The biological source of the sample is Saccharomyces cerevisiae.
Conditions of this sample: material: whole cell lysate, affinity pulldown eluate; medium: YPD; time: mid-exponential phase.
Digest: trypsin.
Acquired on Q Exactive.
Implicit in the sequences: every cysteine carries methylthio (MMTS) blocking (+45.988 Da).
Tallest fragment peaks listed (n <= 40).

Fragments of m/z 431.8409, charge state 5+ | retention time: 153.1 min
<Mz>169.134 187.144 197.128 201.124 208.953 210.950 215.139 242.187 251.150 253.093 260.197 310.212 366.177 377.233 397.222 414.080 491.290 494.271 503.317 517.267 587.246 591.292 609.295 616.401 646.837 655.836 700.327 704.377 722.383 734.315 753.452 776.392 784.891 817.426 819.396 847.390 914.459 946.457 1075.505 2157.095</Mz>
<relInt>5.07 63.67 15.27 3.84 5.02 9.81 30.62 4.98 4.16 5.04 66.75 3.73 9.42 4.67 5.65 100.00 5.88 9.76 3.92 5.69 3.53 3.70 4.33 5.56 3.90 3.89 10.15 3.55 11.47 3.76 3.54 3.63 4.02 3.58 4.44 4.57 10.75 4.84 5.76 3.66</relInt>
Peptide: LTLEEGRDFLLDHLKDIK
Estimated confidence: 90%
Molecular formula: C97H159N25O30
Precursor mass error: -0.2 ppm
Matched intensity: 53%
Cleavages seen: 7 of 17
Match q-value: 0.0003
Precursor neutral mass: 2154.168 Da
Order not shown by the fragments: L1-T2, L3-D8, F9-L10, L11-D12, K15-D16, I17-K18
Identified fragments: {"y2": 260.197, "a2": 187.144, "b2": 215.139, "b2-H2O": 197.128, "b8": 914.459, "internal DHLK": 494.271, "internal LDH": 366.177, "y8^2+": 491.290, "y5": 616.401, "internal DH": 253.093, "y2-H2O": 242.187, "y6^2+": 377.233, "internal HL": 251.150, "y4": 503.317, "b3-H2O": 310.212, "y6": 753.452}